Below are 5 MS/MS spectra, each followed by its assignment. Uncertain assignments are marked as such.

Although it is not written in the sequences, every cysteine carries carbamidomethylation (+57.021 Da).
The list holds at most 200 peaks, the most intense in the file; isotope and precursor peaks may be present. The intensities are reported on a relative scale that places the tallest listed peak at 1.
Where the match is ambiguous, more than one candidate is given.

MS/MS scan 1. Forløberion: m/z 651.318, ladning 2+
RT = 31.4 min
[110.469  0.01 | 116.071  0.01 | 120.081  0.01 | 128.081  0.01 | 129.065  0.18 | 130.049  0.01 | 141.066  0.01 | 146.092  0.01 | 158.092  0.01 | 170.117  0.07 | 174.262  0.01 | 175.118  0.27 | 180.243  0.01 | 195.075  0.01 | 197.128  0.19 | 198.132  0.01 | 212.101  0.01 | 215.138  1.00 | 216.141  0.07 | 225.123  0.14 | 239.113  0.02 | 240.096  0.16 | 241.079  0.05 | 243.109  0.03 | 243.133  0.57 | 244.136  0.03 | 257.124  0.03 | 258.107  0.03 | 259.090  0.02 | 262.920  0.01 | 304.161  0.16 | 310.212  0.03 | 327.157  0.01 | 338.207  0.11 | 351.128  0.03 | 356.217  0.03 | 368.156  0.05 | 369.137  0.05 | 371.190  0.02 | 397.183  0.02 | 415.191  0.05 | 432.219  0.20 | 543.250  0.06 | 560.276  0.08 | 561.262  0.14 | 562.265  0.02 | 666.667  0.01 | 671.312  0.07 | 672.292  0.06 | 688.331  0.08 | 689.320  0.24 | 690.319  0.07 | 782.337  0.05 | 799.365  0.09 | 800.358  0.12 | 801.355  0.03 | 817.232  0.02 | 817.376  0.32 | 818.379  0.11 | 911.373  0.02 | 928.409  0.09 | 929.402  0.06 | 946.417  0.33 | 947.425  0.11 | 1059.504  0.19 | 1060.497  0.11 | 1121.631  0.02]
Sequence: EILEQQQ(+0.98)QER [0.60]; EILEQQ(+0.98)QQER [0.35]
Observed mass: 1300.621 Da
Annotated peaks (first sequence):
  215.138 a2
  243.133 b2
  946.417 y7
  817.376 y6
  175.118 y1
  689.320 y5
  432.219 y3
  1059.504 y8
  240.096 internal EQ-H2O
  304.161 y2
  561.262 y4
  225.123 b2-H2O
  800.358 y6-NH3
  947.425 y7 M+1
  338.207 b3-H2O
  818.379 y6 M+1
  928.409 y7-H2O
  799.365 y6-H2O
  690.319 y5 M+1
  671.312 y5-H2O
  216.141 a2 M+1
  672.292 y5-NH3
  543.250 y4-H2O
  415.191 y3-NH3
  244.136 b2 M+1
  258.107 internal EQ
  801.355 y6-NH3 M+1
  257.124 internal QQ
  356.217 b3
  562.265 y4 M+1
  371.190 internal LEQ
  158.092 y1-NH3

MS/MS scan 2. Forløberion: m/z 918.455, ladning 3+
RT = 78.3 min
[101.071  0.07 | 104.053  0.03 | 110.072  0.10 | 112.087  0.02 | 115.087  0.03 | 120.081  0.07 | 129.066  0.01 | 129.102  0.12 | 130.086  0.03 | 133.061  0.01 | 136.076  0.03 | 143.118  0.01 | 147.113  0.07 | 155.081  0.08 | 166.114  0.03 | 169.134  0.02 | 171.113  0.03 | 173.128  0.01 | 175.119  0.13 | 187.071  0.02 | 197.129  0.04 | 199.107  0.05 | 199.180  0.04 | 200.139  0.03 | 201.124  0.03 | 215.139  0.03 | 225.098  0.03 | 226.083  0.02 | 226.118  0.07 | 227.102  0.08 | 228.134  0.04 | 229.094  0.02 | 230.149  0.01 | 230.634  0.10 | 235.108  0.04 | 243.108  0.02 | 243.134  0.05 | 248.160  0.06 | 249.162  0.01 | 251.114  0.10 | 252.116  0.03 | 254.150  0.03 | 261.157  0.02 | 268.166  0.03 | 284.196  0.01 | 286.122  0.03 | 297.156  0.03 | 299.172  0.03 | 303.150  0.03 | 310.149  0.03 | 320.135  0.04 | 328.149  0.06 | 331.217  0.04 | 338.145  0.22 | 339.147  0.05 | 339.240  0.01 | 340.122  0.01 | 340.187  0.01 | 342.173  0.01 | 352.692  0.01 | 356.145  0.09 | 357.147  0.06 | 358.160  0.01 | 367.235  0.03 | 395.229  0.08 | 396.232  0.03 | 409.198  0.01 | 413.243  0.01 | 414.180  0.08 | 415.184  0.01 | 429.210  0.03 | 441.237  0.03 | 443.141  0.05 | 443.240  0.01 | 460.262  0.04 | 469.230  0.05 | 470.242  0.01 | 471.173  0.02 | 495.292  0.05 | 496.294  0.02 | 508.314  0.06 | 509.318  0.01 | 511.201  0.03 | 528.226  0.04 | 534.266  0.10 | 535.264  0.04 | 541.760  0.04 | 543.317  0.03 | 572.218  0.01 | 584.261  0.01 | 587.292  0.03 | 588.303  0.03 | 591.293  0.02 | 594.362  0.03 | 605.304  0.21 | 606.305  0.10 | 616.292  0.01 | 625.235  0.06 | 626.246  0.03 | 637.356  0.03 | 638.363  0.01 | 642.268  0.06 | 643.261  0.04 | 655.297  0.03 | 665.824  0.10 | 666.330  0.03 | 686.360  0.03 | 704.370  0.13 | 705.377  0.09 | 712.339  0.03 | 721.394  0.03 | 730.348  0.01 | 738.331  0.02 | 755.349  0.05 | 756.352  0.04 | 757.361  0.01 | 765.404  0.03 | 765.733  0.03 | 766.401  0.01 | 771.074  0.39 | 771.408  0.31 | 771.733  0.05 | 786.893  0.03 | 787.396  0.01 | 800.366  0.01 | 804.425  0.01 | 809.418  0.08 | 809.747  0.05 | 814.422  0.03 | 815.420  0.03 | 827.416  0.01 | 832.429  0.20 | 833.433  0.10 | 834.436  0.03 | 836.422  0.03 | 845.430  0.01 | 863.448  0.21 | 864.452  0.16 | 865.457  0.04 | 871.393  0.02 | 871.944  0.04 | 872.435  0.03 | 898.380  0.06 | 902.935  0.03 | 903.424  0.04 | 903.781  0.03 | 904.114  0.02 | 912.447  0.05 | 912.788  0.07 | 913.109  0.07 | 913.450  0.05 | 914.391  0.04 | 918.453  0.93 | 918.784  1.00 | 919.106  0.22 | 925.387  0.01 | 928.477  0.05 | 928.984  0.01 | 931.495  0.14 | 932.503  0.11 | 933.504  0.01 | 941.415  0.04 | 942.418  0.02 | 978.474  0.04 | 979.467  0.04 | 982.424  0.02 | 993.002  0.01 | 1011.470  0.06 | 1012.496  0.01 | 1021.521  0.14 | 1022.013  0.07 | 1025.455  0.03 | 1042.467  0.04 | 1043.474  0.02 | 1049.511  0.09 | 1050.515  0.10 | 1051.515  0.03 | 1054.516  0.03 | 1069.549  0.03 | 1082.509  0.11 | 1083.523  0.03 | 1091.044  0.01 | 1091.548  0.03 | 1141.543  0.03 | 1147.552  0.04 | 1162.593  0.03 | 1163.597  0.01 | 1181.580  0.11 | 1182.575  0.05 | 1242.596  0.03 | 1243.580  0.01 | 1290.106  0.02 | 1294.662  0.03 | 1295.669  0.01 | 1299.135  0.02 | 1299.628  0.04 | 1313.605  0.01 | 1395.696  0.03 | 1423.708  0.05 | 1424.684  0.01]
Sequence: (-17.03)-QTDDLRGEIAVLEATVQNNQDERR [0.90]
Molecular formula: C112H185N37O44 | Monoisotopic mass: 2752.3376 Da | Observed mass: 2752.343 Da
Annotated peaks:
  918.784 parent+++ M+1
  918.453 parent+++
  1021.521 y18++
  175.119 y1
  1181.580 b11
  1082.509 b10
  230.634 y3++
  665.824 y11++
  809.418 y21+++
  912.788 parent-H2O+++ M+1
  101.071 imm Q
  898.380 b8
  1011.470 b9
  928.477 y16++
  912.447 parent-H2O+++
  1182.575 b11 M+1
  809.747 y21+++ M+1
  1423.708 b13
  443.141 b4
  1042.467 y8-NH3
  460.262 y3
  331.217 y2
  1147.552 b21++
  871.944 y15++
  541.760 b10++
  836.422 y14++
  666.330 y11++ M+1
  1054.516 a10
  1242.596 y10-NH3
  1091.548 y19-NH3++ M+1
  786.893 y13++
  1294.662 b12
  166.114 y2++
  1141.543 y9-NH3
  591.293 b11++
  1043.474 y8-NH3 M+1
  112.087 imm R-NH3
  1290.106 b23++
  730.348 y12++
  443.240 y3-NH3
  787.396 y13++ M+1
  993.002 y17++
  1295.669 b12 M+1
  827.416 y14-H2O++
  800.366 y6-NH3
  284.196 internal IAV
  409.198 y6++
  1091.044 y19-NH3++
  1313.605 y11-NH3
  1012.496 y18-H2O++
  928.984 y16++ M+1

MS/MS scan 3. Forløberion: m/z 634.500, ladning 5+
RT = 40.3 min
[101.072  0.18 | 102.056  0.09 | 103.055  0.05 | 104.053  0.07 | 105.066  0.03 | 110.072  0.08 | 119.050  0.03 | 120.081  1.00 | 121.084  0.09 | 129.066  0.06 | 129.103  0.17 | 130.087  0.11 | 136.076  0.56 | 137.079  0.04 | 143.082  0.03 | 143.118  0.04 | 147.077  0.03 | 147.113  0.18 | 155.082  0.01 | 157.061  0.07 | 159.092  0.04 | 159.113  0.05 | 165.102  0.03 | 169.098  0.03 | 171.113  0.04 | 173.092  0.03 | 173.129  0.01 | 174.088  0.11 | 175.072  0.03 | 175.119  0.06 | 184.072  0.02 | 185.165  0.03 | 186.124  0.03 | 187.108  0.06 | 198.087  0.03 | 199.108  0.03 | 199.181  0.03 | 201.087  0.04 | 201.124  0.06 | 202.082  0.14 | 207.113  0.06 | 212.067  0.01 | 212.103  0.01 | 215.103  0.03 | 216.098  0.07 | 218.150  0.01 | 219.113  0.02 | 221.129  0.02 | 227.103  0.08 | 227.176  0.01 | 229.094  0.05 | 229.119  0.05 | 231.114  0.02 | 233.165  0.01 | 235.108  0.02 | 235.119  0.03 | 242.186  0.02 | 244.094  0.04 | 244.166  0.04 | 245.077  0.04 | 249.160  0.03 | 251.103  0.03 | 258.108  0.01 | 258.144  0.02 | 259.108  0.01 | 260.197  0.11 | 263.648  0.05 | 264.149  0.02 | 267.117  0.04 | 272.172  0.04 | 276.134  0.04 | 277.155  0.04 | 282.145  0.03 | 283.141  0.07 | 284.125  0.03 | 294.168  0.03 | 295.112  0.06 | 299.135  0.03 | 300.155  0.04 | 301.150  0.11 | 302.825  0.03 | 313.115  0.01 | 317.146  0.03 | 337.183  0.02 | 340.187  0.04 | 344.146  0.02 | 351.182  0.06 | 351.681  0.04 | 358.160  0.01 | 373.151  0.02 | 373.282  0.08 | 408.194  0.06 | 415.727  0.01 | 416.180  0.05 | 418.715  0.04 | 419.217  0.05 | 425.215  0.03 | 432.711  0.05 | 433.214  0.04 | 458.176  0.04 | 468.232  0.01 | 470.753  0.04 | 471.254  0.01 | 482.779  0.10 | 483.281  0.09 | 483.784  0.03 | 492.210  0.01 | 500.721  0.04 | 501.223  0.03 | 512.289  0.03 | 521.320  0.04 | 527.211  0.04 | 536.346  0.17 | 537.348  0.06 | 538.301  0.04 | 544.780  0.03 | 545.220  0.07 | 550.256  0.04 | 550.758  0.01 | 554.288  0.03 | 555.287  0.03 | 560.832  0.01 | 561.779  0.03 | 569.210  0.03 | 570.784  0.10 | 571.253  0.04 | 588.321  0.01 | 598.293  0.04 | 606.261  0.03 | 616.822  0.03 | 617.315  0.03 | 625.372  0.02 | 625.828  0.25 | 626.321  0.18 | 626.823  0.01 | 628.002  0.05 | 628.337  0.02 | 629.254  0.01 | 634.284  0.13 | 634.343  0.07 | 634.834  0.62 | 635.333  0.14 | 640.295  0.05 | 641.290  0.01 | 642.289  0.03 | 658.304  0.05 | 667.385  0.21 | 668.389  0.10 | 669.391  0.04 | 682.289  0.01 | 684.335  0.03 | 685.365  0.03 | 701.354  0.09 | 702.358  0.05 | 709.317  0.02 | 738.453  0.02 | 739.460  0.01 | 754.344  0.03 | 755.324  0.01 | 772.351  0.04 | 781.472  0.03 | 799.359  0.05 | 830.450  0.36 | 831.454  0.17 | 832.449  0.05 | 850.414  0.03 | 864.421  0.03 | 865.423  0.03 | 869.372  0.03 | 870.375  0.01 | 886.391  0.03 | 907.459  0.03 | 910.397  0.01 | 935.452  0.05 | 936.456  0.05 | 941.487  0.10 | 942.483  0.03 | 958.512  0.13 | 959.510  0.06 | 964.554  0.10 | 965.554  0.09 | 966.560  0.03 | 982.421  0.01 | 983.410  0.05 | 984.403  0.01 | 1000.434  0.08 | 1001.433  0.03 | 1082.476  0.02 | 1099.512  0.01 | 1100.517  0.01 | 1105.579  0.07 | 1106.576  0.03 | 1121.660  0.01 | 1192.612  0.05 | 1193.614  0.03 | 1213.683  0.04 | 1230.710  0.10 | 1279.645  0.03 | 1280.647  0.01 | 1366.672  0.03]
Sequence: NSVDELNNNVEAVSQ(+0.98)TSSSSFQYMYLLK [0.95]
Molecular formula: C136H210N34O51S | Monoisotopic mass: 3167.4605 Da | Observed mass: 3167.464 Da
Annotated peaks:
  120.081 imm F
  136.076 imm Y
  830.450 y6
  667.385 y5
  147.113 y1
  101.072 imm Q
  129.103 y1-H2O
  831.454 y6 M+1
  536.346 y4
  202.082 b2
  958.512 y7
  130.087 y1-NH3
  260.197 y2
  174.088 a2
  301.150 b3
  668.389 y5 M+1
  941.487 y7-NH3
  121.084 imm F M+1
  102.056 imm E
  1000.434 b9
  373.282 y3
  104.053 imm M
  157.061 internal SS-H2O
  1105.579 y8
  283.141 b3-H2O
  545.220 b5
  959.510 y7 M+1
  295.112 internal YM
  201.124 internal VE-CO
  537.348 y4 M+1
  408.194 internal MYL
  207.113 internal SF-CO
  187.108 internal SV
  640.295 b6-H2O
  935.452 y16++
  983.410 b9-NH3
  229.119 internal VE
  416.180 b4
  1192.612 y9
  658.304 b6
  159.113 internal SV-CO
  229.094 internal NN
  300.155 internal VEA
  276.134 internal FQ
  137.079 imm Y M+1
  772.351 b7
  201.087 internal EA
  277.155 internal YL
  171.113 internal AV
  245.077 internal DE
  458.176 internal YMY
  669.391 y5 M+2
  143.118 internal AV-CO
  267.117 internal YM-CO
  527.211 b5-H2O
  169.098 internal SV-H2O
  175.072 internal SS
  284.125 b3-NH3
  199.181 internal LL-CO
  1279.645 y10
  754.344 b7-H2O
  1001.433 b9 M+1
  942.483 y7-NH3 M+1
  886.391 b8
  173.092 internal EA-CO
  215.103 internal VD
  1193.614 y9 M+1
  1366.672 y11
  249.160 internal YL-CO
  1106.576 y8 M+1
  282.145 internal VEA-H2O
  147.077 internal SS-CO
  869.372 b8-NH3
  544.780 y8-NH3++
  184.072 b2-H2O
  242.186 y2-H2O
  344.146 internal VDE
  1082.476 b10-NH3
  258.144 internal AVS
  235.108 internal SF
  870.375 b8-NH3 M+1
  358.160 internal DEL
  227.176 internal LL
  415.727 y6++
  755.324 b7-NH3
  1280.647 y10 M+1
  982.421 b9-H2O
  1099.512 b10
  1100.517 b10 M+1

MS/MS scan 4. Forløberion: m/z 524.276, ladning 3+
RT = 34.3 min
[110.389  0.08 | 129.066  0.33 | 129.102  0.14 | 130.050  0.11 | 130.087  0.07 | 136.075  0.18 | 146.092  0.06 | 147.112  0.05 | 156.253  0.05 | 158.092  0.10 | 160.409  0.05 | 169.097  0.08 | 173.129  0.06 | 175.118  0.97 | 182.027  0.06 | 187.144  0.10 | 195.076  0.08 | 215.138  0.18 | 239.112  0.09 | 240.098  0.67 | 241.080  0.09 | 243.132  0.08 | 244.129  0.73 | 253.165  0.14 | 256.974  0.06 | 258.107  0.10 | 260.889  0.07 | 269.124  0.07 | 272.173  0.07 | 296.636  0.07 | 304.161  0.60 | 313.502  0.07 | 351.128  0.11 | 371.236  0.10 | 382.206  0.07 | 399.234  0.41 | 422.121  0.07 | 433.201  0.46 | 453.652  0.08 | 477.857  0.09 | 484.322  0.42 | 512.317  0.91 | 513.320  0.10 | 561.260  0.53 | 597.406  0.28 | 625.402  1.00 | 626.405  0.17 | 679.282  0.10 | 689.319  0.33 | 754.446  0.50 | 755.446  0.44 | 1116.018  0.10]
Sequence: LREILEQQQQ(+0.98)ER [0.98]
Molecular formula: C65H111N21O24 | Monoisotopic mass: 1569.8111 Da | Observed mass: 1569.806 Da
Annotated peaks:
  625.402 b5
  175.118 y1
  512.317 b4
  240.098 internal EQ-H2O
  304.161 y2
  561.260 y4
  754.446 b6
  433.201 y3
  755.446 b6 M+1
  484.322 a4
  399.234 b3
  689.319 y5
  597.406 a5
  215.138 internal EI-CO
  626.405 b5 M+1
  253.165 b2-NH3
  513.320 b4 M+1
  371.236 a3
  158.092 y1-NH3
  258.107 internal EQ
  243.132 internal EI
  382.206 b3-NH3

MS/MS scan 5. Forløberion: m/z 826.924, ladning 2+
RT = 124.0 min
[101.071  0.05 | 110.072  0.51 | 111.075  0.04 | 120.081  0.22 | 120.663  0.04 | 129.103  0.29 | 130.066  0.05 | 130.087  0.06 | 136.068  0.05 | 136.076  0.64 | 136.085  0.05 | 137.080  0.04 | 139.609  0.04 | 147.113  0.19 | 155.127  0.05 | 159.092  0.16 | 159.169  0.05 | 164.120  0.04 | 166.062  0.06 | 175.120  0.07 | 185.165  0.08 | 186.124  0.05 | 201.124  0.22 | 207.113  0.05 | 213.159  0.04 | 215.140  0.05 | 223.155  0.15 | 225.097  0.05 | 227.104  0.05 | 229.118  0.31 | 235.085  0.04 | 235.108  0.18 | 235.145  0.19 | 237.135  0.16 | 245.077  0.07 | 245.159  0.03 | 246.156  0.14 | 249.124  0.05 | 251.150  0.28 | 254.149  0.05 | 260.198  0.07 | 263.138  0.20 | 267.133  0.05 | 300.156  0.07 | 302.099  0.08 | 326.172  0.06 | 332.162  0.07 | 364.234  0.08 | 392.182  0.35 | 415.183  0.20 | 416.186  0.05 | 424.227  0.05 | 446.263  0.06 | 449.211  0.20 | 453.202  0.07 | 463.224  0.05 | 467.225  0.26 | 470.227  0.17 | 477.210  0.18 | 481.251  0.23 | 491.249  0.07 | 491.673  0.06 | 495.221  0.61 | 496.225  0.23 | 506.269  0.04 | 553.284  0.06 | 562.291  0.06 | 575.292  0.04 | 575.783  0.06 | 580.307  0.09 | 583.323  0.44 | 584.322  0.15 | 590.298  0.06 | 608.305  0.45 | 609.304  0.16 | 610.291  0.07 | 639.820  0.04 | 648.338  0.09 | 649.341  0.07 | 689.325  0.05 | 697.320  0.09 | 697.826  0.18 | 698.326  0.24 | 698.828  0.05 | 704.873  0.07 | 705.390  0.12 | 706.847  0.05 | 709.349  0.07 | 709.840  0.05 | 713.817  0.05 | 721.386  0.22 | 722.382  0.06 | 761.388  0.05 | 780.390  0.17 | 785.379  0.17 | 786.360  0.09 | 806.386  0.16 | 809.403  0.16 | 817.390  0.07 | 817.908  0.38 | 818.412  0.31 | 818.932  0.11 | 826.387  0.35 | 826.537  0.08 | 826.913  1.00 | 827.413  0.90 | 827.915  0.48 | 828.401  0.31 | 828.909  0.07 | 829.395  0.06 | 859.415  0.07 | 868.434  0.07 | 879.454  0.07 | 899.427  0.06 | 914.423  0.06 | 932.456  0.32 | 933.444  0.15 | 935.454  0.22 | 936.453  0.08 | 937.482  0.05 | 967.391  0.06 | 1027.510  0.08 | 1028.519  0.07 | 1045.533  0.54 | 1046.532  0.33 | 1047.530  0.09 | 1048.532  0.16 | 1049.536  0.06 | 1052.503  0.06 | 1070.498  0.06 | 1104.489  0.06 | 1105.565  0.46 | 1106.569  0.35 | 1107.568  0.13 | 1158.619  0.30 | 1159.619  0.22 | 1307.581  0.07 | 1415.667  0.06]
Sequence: EDLHILFSN(+0.98)HGEIK [0.99]
Molecular formula: C74H113N19O24 | Monoisotopic mass: 1651.8206 Da | Observed mass: 1651.833 Da
Annotated peaks:
  495.221 b4
  1045.533 y9
  110.072 imm H
  608.305 b5
  583.323 y5
  817.908 parent-H2O++
  1046.532 y9 M+1
  932.456 y8
  818.412 parent-H2O++ M+1
  1158.619 y10
  129.103 y1-H2O
  467.225 a4
  496.225 b4 M+1
  120.081 imm F
  721.386 b6
  1159.619 y10 M+1
  147.113 y1
  477.210 b4-H2O
  785.379 y7
  609.304 b5 M+1
  584.322 y5 M+1
  580.307 a5
  697.320 b12++
  1047.530 y9 M+2
  648.338 y11++
  1027.510 y9-H2O
  364.234 internal LHI
  245.077 b2
  260.198 y2
  300.156 internal GEI
  1028.519 y9-H2O M+1
  704.873 y12++
  914.423 y8-H2O
  590.298 b5-H2O
  1070.498 b9
  130.087 y1-NH3
  1052.503 b9-H2O
  446.263 y4
  937.482 b8-H2O
  639.820 y11-NH3++
  111.075 imm H M+1

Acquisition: The sample is from Homo sapiens. Proteolysis was carried out with trypsin. Note that fragmentation was by HCD.